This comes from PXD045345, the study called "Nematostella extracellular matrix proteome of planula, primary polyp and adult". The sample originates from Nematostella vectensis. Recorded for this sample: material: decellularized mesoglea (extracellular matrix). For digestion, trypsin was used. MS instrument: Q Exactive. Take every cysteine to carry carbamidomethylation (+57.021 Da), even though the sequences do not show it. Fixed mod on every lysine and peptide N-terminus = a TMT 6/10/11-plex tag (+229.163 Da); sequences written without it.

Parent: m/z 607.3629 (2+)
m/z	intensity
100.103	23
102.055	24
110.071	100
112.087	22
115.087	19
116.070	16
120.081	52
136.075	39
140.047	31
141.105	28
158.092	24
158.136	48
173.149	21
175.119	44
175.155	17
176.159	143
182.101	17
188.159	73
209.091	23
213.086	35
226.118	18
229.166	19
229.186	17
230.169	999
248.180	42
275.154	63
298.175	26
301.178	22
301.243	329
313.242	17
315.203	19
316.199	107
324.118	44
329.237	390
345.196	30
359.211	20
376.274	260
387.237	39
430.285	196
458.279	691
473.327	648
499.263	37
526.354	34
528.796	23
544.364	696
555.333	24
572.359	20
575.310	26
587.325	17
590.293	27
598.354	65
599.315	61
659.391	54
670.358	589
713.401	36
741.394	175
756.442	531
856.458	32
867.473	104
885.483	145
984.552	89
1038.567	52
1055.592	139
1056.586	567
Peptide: VEPDAPK (very strong)
Chemical formula: C49[13C]8H94N10[15N]2O16
Calculated monoisotopic mass: 1212.7120 Da
Mass error: -0.6 ppm
Intensity explained: 72%
Cleavages seen: 6 of 6
Species: Nematostella vectensis
Neutral mass: 1212.711 Da
Fragment assignments:
100.103	23	unknown
102.055	24	immonium E
110.071	100	unknown
112.087	22	unknown
115.087	19	unknown
116.070	16	unknown
120.081	52	unknown
136.075	39	unknown
140.047	31	unknown
141.105	28	unknown
158.092	24	unknown
158.136	48	unknown
173.149	21	unknown
175.119	44	unknown
175.155	17	unknown
176.159	143	unknown
182.101	17	unknown
188.159	73	unknown
209.091	23	unknown
213.086	35	int(PD)
226.118	18	unknown
229.166	19	unknown
229.186	17	unknown
230.169	999	cleaved tag
248.180	42	unknown
275.154	63	unknown
298.175	26	unknown
301.178	22	unknown
301.243	329	a1
313.242	17	unknown
315.203	19	unknown
316.199	107	unknown
324.118	44	unknown
329.237	390	b1
345.196	30	unknown
359.211	20	unknown
376.274	260	y1
387.237	39	unknown
430.285	196	a2
458.279	691	b2
473.327	648	y2
499.263	37	unknown
526.354	34	y3-H2O
528.796	23	unknown
544.364	696	y3
555.333	24	b3
572.359	20	unknown
575.310	26	unknown
587.325	17	unknown
590.293	27	unknown
598.354	65	p-H2O 2+
599.315	61	unknown
659.391	54	y4
670.358	589	b4
713.401	36	a5
741.394	175	b5
756.442	531	y5
856.458	32	unknown
867.473	104	y6-H2O
885.483	145	y6
984.552	89	unknown
1038.567	52	unknown
1055.592	139	unknown
1056.586	567	unknown